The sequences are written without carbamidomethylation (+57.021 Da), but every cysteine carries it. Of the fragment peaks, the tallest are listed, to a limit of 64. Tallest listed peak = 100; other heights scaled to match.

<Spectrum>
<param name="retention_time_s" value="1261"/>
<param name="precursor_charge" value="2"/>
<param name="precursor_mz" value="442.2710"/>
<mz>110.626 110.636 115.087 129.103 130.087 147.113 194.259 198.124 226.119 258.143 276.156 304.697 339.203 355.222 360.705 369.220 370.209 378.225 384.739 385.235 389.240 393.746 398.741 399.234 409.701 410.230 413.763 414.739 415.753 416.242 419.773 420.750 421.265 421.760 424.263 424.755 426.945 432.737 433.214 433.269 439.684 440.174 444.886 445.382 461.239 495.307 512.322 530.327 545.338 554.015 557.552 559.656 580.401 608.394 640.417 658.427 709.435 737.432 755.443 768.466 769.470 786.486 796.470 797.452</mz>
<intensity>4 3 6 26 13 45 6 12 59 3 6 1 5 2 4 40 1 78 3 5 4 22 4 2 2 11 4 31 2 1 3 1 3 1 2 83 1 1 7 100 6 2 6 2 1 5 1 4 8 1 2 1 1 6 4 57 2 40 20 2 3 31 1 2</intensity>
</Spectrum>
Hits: {"PQLRLEK": "almost certain, 99%"}
Theoretical neutral mass: 882.5287 Da; Bonds covered: 6 of 6; Order not shown by the fragments: none
Peak assignments: 147.113 y1, 276.156 y2, 389.240 y3, 545.338 y4, 658.427 y5, 786.486 y6, 393.746 y6^2, 226.119 b2, 339.203 b3, 495.307 b4, 608.394 b5, 304.697 b5^2, 737.432 b6, 369.220 b6^2, 129.103 y1-H2O, 130.087 y1-NH3, 258.143 y2-H2O, 640.417 y5-H2O, 384.739 y6-H2O^2, 385.235 y6-NH3^2, 360.705 b6-NH3^2, 198.124 a2, 709.435 a6, 433.269 prec-H2O^2, 399.234 internal-RLE, 512.322 internal-LRLE

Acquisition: The sample: run type: standard. The method of fragmentation was HCD. The sample consists of synthetic peptides.